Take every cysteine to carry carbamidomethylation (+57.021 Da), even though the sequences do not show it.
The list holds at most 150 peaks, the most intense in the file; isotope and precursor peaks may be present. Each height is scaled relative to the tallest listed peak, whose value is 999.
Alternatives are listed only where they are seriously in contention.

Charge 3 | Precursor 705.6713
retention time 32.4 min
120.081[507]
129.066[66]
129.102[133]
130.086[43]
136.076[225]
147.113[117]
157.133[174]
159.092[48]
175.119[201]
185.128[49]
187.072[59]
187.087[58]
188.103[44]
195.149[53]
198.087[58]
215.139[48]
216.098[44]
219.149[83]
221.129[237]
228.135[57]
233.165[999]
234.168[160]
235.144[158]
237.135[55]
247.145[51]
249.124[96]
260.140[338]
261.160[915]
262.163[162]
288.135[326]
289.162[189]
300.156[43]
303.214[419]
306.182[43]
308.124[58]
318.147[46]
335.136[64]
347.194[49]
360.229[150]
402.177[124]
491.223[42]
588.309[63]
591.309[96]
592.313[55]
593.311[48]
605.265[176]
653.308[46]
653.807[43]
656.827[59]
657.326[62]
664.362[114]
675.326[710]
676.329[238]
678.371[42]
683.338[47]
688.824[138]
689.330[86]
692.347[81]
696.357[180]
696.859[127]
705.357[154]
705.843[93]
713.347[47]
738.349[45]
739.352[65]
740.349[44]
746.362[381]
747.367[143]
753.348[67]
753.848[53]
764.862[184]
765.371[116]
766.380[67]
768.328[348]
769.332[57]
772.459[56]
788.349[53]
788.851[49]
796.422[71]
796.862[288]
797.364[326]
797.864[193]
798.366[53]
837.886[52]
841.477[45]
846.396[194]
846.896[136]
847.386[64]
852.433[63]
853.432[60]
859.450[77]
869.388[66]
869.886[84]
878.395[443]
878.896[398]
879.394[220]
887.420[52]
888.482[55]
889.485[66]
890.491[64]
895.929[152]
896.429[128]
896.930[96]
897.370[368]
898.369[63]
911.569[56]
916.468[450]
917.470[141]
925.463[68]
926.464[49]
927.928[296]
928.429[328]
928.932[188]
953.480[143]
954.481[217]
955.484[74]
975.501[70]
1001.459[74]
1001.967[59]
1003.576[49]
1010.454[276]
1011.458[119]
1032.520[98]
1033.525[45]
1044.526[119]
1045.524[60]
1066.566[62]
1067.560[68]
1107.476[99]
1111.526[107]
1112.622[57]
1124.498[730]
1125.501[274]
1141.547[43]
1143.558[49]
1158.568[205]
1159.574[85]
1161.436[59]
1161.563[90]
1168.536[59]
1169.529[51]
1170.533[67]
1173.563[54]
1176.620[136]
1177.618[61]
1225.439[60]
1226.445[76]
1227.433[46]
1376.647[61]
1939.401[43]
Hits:
* LFVYSEAM[Oxidation]NQGLAPCDKR | 99%
Chemical formula: C91H143N25O29S2 | Calculated monoisotopic mass: 2113.9925 Da | Precursor error: -0.2 ppm | Share of listed intensity explained: 55% | Backbone bonds with an ion: 15 of 17 | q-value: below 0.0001 | Neutral mass: 2113.992 Da
Explained peaks: F immonium at 120.081, Y immonium at 136.076, int LA-CO at 157.133, y1 at 175.119, int LA at 185.128, int FV-CO at 219.149, a2 at 233.165, a2 isotope at 234.168, int FV at 247.145, b2 at 261.160, b2 isotope at 262.163, y2 at 303.214, b3 at 360.229, y11²⁺ at 653.308, y11²⁺ isotope at 653.807, y12-CH4SO²⁺ at 656.827, y12-CH4SO²⁺ isotope at 657.326, y5 at 675.326, y5 isotope at 676.329, y12²⁺ at 688.824, y12²⁺ isotope at 689.330, y6 at 746.362, y6 isotope at 747.367, y13²⁺ at 753.348, y13²⁺ isotope at 753.848, y14-CH4SO²⁺ at 764.862, y14-NH3²⁺ at 788.349, y14-NH3²⁺ isotope at 788.851, y14²⁺ at 796.862, y14²⁺ isotope at 797.364, y14²⁺ 2nd isotope at 797.864, y14²⁺ 3rd isotope at 798.366, y15-CH4SO²⁺ at 846.396, y15-CH4SO²⁺ isotope at 846.896, y7 at 859.450, y15-H2O²⁺ at 869.388, y15-NH3²⁺ at 869.886, y15²⁺ at 878.395, y15²⁺ isotope at 878.896, y15²⁺ 2nd isotope at 879.394, y16-CH4SO²⁺ at 895.929, y16-CH4SO²⁺ isotope at 896.429, y16-CH4SO²⁺ 2nd isotope at 896.930, y8 at 916.468, y8 isotope at 917.470, y16²⁺ at 927.928, y16²⁺ isotope at 928.429, y16²⁺ 2nd isotope at 928.932, y17²⁺ at 1001.459, y17²⁺ isotope at 1001.967, y9 at 1044.526, y9 isotope at 1045.524, y10-NH3 at 1141.547, y10 at 1158.568, y10 isotope at 1159.574, y12 at 1376.647
Likely also present: TWNLEYNSDNR (2+, m/z 706.31): b2 at 288.135, y2 at 289.162, b3 at 402.177, y4 at 491.223, y5 at 605.265, y6 at 768.328, y7 at 897.370, y8 at 1010.454, y9 at 1124.498

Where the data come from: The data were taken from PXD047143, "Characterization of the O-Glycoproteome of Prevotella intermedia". Biological source: Prevotella intermedia ATCC 25611 = DSM 20706. Experimental condition: strain: ATCC 25611. Digest: trypsin. The measurements were made on Orbitrap Fusion Lumos.